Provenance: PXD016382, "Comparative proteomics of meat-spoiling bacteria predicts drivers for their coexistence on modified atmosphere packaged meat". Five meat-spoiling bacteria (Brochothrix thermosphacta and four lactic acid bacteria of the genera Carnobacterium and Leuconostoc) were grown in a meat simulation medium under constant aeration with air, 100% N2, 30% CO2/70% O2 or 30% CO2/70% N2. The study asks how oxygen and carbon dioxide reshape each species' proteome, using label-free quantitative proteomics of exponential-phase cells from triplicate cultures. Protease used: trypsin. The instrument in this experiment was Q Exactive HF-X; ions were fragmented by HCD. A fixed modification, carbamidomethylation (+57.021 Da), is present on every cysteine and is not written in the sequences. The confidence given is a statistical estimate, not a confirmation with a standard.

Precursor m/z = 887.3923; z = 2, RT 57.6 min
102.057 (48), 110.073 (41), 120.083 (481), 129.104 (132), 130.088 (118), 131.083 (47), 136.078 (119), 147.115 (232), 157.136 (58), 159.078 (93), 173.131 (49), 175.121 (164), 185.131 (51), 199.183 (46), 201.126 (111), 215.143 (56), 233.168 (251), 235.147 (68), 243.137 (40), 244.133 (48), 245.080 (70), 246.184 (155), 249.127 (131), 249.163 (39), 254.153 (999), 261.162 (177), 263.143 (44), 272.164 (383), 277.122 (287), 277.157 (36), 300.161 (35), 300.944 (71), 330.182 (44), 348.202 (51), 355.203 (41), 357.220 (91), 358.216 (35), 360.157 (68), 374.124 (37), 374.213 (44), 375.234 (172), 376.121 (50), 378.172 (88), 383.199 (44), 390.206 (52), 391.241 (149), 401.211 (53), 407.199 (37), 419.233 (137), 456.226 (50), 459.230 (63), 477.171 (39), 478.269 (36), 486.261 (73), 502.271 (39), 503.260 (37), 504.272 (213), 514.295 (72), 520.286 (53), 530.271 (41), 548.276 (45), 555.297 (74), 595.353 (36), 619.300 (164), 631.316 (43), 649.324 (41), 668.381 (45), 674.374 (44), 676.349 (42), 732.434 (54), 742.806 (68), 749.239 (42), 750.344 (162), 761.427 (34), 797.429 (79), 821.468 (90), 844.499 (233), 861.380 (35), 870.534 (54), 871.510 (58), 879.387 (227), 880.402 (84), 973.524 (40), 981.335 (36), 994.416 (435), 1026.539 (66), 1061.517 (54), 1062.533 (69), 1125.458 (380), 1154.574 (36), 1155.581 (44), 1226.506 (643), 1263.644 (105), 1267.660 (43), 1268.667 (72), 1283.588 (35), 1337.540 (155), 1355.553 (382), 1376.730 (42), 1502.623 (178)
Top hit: ASLFETMDEMDEEVK
Est. probability: 0.99
Runners-up: nothing close
Molecular formula: C74H116N16O30S2 | Calculated monoisotopic mass: 1772.7485 Da | Error: +12.2 ppm | Matched intensity: 69% | Bond coverage: 12 of 14 | Protein match: Chromosome partition protein Smc (smc, A0AAW9JV18) | Organism: Carnobacterium maltaromaticum | Order not shown by the fragments: A1-S2
Peak labels: 254.15 [b3-H2O]; 1226.51 [y10]; 120.08 [imm(F)]; 994.42 [y8]; 272.16 [b3]; 1355.55 [y11]; 1125.46 [y9]; 277.12 [internal-FE]; 233.17 [internal-LF-CO]; 147.12 [y1]; 879.39 [y7]; 504.27 [y4]; 1502.62 [y12]; 261.16 [internal-LF]; 619.30 [y5]; 750.34 [y6]; 246.18 [y2]; 1337.54 [y11-H2O]; 391.24 [a4]; 419.23 [b4]; 129.10 [y1-H2O]; 249.13 [internal-FE-CO]; 130.09 [y1-NH3]; 201.13 [internal-SL]; 159.08 [b2]; 357.22 [y3-H2O]; 378.17 [internal-FET]; 486.26 [y4-H2O]; 245.08 [internal-DE]; 742.81 [y12-H2O 2+]; 520.29 [a5]; 390.21 [internal-LFE]; 376.12 [internal-MDE]; 173.13 [internal-SL-CO]; 102.06 [imm(E)]; 131.08 [a2]; 548.28 [b5]; 631.32 [b6-H2O]; 530.27 [b5-H2O]; 649.32 [b6]; 477.17 [internal-ETMD]; 374.12 [internal-DEE]; 861.38 [y7-H2O]